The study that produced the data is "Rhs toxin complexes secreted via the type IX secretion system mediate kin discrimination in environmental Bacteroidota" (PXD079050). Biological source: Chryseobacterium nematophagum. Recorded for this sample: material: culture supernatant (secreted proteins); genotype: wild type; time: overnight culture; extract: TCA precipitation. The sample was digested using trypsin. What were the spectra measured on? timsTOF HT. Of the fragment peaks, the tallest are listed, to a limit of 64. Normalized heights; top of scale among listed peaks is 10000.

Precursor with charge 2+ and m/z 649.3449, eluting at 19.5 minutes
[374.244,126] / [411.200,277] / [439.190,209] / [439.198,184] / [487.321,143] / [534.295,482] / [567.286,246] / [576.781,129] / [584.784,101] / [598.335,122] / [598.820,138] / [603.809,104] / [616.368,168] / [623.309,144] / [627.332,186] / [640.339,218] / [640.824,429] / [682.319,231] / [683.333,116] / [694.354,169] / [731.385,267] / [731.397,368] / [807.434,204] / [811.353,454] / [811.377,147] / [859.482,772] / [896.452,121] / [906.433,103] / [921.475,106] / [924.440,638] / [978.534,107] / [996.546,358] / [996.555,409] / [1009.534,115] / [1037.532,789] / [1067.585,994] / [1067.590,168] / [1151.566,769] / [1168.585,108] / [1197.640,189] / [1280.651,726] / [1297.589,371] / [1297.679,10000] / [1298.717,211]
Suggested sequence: TEAHKDELINK (0.99)
Modified residues: none; Chemical formula: C55H92N16O20; Calculated mass: 1296.6674 Da; Precursor mass error: +6.1 ppm; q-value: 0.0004; Measured neutral mass: 1296.675 Da; Cleavage: one end was not made by the enzyme
Matched peaks: y(3) at 374.244 | a(4) at 411.200 | b(4) at 439.190 | y(4) at 487.321 | y(9)++ at 534.295 | b(5) at 567.286 | y(10)++ at 598.820 | y(5) at 616.368 | parent-H2O++ at 640.339 | parent-NH3++ at 640.824 | b(6) at 682.319 | y(6) at 731.397 | b(7) at 811.353 | y(7) at 859.482 | b(8)-H2O at 906.433 | b(8) at 924.440 | y(8)-H2O at 978.534 | y(8) at 996.546 | a(9) at 1009.534 | b(9) at 1037.532 | y(9) at 1067.585 | b(10) at 1151.566 | parent at 1297.679